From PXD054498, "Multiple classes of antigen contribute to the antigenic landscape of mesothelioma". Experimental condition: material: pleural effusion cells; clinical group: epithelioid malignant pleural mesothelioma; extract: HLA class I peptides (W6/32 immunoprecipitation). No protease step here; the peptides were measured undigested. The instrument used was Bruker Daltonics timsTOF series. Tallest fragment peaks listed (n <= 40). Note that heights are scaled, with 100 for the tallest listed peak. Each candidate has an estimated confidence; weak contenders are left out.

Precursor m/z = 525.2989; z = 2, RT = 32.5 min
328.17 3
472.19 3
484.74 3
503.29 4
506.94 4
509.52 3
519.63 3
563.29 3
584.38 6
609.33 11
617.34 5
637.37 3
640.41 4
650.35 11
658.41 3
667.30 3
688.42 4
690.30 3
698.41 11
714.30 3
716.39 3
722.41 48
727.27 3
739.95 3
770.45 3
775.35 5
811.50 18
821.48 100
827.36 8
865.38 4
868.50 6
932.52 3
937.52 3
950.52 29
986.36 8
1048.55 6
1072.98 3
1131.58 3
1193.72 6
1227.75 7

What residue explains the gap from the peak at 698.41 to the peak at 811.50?
Gap of 113.09 observed, consistent with residue mass 113.08 for leucine or isoleucine (L/I).

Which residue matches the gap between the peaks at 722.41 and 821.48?
The difference is 99.07, which corresponds to valine (V), residue mass 99.07.

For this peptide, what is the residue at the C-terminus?
Tyrosine (Y).

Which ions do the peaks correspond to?
609.33 -> y5, 698.41 -> b6, 722.41 -> y6, 811.50 -> b7, 821.48 -> y7, 932.52 -> y8-18, 950.52 -> y8

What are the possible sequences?
#1 VEVLRTLGY - 99%

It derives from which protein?
Superkiller complex protein 2 (SKIC2, Q15477), residues 1059 to 1067.

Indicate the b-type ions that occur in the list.
b6 and b7.